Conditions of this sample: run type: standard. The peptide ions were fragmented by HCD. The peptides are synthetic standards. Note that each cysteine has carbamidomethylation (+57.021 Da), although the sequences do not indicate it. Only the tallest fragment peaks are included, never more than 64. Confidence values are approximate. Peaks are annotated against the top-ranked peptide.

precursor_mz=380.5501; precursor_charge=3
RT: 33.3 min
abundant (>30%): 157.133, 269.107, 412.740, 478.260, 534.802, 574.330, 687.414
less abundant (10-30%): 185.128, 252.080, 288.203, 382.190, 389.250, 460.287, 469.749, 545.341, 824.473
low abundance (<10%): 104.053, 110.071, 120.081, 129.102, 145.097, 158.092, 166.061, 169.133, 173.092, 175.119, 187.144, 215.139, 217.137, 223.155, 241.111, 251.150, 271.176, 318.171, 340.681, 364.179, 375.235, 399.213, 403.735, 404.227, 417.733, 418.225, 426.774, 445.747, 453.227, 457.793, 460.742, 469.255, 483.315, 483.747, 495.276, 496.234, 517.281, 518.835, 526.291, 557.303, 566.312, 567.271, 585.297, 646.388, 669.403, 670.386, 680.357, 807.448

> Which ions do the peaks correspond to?
104.05: Imm-M, 110.07: Imm-H, 145.10: AT-28 internal, 157.13: a2, 158.09: y1-17, 173.09: AT internal, 175.12: y1, 185.13: b2, 187.14: TL-28 internal, 215.14: TL internal, 223.16: HL-28 internal, 241.11: MH-28 internal, 251.15: HL internal, 269.11: MH internal, 271.18: y2-17, 288.20: y2, 340.68: b6^2, 382.19: LMH internal, 389.25: y3, 403.74: y7-18^2, 404.23: y7-17^2, 412.74: y7^2, 453.23: b4, 460.29: y4, 469.26: y8-18^2, 469.75: y8-17^2, 478.26: y8^2, 495.28: LMHL internal, 496.23: MHLN internal, 526.29: y9-17^2, 534.80: y9^2, 557.30: y5-17, 566.31: b5, 574.33: y5, 669.40: y6-18, 670.39: y6-17, 680.36: b6, 687.41: y6, 807.45: y7-17, 824.47: y7

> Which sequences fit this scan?
ALMHLNATLR (0.99)

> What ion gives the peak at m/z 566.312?
You are looking at b5 at m/z 566.312, which corresponds to the first 5 residues (ALMHL), charge 1+.

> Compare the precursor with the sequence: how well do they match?
m/z calculated: 380.5500. Resulting error: +0.3 ppm.

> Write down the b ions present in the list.
b2, b4, b5 and b6.

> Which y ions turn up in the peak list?
y1, y2, y3, y4, y5, y6, y7, y8 and y9.